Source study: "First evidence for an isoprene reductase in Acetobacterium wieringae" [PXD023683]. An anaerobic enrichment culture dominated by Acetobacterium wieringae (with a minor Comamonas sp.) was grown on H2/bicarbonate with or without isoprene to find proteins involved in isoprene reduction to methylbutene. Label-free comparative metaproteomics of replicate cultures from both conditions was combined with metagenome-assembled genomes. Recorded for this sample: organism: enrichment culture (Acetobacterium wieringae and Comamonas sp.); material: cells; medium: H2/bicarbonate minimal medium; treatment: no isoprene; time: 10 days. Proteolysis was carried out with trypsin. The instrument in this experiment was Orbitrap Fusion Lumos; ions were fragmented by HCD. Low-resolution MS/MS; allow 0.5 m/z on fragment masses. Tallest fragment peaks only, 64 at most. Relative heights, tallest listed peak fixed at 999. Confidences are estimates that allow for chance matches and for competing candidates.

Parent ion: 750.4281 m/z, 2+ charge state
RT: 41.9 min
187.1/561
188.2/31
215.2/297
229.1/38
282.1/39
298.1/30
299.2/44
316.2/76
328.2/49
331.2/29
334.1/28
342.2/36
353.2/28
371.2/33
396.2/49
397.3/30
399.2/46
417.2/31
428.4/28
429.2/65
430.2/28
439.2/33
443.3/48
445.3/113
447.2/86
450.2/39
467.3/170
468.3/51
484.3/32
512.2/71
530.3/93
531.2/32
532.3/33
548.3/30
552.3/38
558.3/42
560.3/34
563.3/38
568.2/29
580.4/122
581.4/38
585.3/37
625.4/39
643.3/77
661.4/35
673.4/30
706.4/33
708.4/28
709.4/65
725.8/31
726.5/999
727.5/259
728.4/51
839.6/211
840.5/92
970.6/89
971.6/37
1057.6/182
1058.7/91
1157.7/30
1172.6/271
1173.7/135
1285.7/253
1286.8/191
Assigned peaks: 187.1 -> a2+, 215.2 -> b2+, 328.2 -> b3+, 331.2 -> y3+, 443.3 -> b4+, 445.3 -> y4+, 512.2 -> b5-H2O+, 530.3 -> b5+, 531.2 -> b5+ isotope, 558.3 -> y5+, 643.3 -> b6-H2O+, 661.4 -> b6+, 708.4 -> y7-H2O+, 709.4 -> y7-NH3+, 726.5 -> y7+, 727.5 -> y7+ isotope, 839.6 -> y8+, 840.5 -> y8+ isotope, 970.6 -> y9+, 971.6 -> y9+ isotope, 1057.6 -> y10+, 1058.7 -> y10+ isotope, 1172.6 -> y11+, 1173.7 -> y11+ isotope, 1285.7 -> y12+, 1286.8 -> y12+ isotope
Best hit: TILDSMIPAINAIK [confident]
Mods: none | Formula: C67H118N16O20S | Mass error: -0.8 ppm | Bond coverage: 9 of 13 | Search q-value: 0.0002 | Precursor neutral mass: 1498.842 Da